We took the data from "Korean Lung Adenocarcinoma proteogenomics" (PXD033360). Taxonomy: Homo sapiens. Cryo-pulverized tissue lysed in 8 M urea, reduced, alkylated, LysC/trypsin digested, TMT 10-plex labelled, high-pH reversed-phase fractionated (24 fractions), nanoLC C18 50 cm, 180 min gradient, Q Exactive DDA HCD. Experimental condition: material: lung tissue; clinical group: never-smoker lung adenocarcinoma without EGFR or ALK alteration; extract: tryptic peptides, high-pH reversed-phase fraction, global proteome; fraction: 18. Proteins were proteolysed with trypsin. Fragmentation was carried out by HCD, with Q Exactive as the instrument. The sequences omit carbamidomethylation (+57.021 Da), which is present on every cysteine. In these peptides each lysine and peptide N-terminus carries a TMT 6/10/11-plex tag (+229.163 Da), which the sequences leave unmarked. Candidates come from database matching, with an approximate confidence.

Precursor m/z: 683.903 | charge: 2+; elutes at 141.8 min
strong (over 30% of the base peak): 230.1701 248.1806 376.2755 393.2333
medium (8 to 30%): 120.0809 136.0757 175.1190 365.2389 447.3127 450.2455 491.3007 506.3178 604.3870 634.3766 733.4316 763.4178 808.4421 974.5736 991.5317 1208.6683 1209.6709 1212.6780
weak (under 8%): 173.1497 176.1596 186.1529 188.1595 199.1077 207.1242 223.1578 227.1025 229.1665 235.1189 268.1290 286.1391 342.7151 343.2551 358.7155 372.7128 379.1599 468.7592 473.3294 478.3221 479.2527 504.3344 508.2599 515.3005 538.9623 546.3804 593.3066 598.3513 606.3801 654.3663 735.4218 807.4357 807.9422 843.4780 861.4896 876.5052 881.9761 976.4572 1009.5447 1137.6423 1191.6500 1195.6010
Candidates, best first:
* YLQELDK (prob. 99%)
PTMs: only the fixed ones | Molecular formula: C57[13C]8H105N11[15N]2O18 | Monoisotopic mass: 1365.7910 Da | Stretches of unproven order: none
Peak assignments: imm. Y = 136.0757, tag ion = 230.1701, a1+ = 365.2389, y1+ = 376.2755, b1+ = 393.2333, a2+ = 478.3221, y2+ = 491.3007, b2+ = 506.3178, y3+ = 604.3870, a3+ = 606.3801, b3+ = 634.3766, y4+ = 733.4316, a4+ = 735.4218, b4+ = 763.4178, y5-H2O+ = 843.4780, y5+ = 861.4896, b5+ = 876.5052, y6+ = 974.5736, b6+ = 991.5317